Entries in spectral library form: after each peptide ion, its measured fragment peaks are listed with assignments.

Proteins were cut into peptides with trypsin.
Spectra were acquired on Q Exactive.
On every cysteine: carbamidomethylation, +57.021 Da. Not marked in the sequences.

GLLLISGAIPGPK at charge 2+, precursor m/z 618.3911
(398.239,10000) "y4"
(284.196,5700) "b3"
(726.413,5527) "y8"
(839.496,3109) "y9"
(213.923,2606)
(639.382,1458) "y7"
(199.180,1455) "internal LL-28"
(171.113,1446) "b2"
(143.118,1402) "a2"
(136.075,1375)
(175.119,1245)
(397.279,1135) "b4"
(952.581,774) "y10"
(239.175,769)
(369.285,765) "a4"
(201.123,679) "internal IS"
(244.164,675) "y2"
(147.112,662) "y1"
(301.187,603) "y3"
(227.174,444) "internal LL"
(329.181,433) "internal ISGA"
(130.086,370) "y1-17"
(183.149,356)
(157.134,175)
Confidence: 99%

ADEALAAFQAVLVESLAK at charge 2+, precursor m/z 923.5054
(316.113,10000) "b3"
(1275.728,8043) "y12"
(387.150,7348) "b4"
(1204.692,6763) "y11"
(1346.759,6179) "y13"
(1057.627,5728) "y10"
(187.071,5073) "b2"
(547.306,4507) "y5"
(201.086,4293) "internal EA"
(759.461,4162) "y7"
(646.377,3334) "y6"
(858.526,3107) "y8"
(418.265,2983) "y4"
(929.566,2695) "y9"
(302.779,2236)
(500.235,2189) "b5"
(159.076,969) "a2"
(571.272,941) "b6"
(1040.595,929) "y10-17"
(218.150,447) "y2"
(185.129,443) "internal AL"
(418.208,442) "internal AAFQ"
Confidence: 99%

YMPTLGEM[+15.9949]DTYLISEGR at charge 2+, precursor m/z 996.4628
(214.086,10000)
(136.076,4846) "immonium Y"
(1386.610,4078) "y12"
(1322.622,3526) "y12-64"
(448.214,3314) "y4"
(849.405,3280) "y15(2+)"
(295.111,2648) "b2"
(175.119,2580) "y1"
(938.498,2452) "y8"
(1633.805,2436) "y15-64"
(1697.810,2251) "y15"
(674.384,2126) "y6"
(232.140,1505) "y2"
(561.299,1187) "y5"
(181.098,1128) "internal PT-18"
(837.441,1120) "y7"
(147.113,1063)
(1053.514,767) "y9"
(171.113,725) "internal LG"
(1200.559,683) "y10"
(199.107,307) "internal PT"
Confidence: 99%